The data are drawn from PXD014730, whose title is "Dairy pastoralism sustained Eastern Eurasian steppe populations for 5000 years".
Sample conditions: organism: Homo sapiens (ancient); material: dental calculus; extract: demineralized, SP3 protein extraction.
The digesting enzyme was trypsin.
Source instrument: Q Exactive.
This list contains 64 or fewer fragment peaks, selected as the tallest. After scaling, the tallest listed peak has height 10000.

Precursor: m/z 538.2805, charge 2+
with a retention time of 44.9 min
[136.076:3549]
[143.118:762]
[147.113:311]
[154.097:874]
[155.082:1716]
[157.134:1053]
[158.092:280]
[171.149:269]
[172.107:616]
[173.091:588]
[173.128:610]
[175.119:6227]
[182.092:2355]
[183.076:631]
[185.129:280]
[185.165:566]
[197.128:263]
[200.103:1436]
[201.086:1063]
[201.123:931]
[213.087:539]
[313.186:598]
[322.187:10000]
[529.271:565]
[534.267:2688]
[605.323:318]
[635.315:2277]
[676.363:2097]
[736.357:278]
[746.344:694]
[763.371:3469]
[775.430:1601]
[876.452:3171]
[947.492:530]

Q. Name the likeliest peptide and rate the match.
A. QAIQTPDFR
Certainty: 0.99
Alternatives: nothing close

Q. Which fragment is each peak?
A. 157.134 is internal AI-CO, 158.092 is y1-NH3, 172.107 is a2, 175.119 is y1, 182.092 is b2-H2O, 183.076 is b2-NH3, 185.129 is internal AI, 200.103 is b2, 213.087 is internal PD, 313.186 is b3, 322.187 is y2, 529.271 is parent-H2O 2+, 534.267 is y4, 635.315 is y5, 736.357 is b7-H2O, 746.344 is y6-NH3, 763.371 is y6, 876.452 is y7, 947.492 is y8

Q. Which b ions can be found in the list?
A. b2 and b3.